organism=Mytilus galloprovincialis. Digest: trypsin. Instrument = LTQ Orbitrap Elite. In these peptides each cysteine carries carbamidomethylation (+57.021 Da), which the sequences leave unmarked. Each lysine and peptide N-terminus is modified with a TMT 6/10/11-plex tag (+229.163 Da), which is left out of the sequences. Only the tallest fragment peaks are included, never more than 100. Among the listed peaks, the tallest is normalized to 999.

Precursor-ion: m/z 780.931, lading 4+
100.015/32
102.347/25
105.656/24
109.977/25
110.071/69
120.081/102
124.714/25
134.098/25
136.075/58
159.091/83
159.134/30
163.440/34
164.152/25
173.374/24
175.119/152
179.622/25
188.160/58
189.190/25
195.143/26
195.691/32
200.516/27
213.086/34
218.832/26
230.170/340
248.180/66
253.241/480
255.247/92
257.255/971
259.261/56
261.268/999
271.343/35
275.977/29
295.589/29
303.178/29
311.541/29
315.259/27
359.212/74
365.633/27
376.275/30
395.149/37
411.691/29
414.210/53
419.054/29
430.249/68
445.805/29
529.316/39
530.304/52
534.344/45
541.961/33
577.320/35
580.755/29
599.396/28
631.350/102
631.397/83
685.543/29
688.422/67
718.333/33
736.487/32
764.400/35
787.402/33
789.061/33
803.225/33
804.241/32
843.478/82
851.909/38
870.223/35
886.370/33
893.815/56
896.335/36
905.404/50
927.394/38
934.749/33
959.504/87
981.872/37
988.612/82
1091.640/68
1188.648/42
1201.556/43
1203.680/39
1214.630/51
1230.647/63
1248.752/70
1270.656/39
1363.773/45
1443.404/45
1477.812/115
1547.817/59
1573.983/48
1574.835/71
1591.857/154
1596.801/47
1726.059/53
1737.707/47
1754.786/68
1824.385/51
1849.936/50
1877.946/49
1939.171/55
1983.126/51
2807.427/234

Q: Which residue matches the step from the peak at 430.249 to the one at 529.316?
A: Gap 99.067: valine (V), residue mass 99.068.

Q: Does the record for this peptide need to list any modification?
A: No modifications to list.

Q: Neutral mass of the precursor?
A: Neutral mass: 3119.695 Da; formula: (m/z − 1.00728) × 4.

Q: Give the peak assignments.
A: 175.119 -> y1 +R | 303.178 -> y2 +Q | 530.304 -> y4 +VQ | 631.350 -> y5 +T | 988.612 -> y6 +K | 1248.752 -> y8 +FI | 1363.773 -> y9 +D | 1477.812 -> y10 +N | 1591.857 -> y11 +N | 359.212 -> b1 +E | 430.249 -> b2 +A | 529.316 -> b3 +V | 414.210 -> y3-NH3 | 1574.835 -> y11-NH3 | 120.081 -> imm. F | 159.091 -> imm. W | 230.170 -> cleaved tag

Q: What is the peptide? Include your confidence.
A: EAVKDDNWLNNDFIKTVQQR
Reliability: 99%

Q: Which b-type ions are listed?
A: b1, b2 and b3.

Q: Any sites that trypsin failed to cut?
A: Cleavage did not occur after K4 and K15; the total is 2.

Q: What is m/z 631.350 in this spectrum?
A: m/z 631.350 is identified as y5, representing the last 5 residues (TVQQR), charge 1+.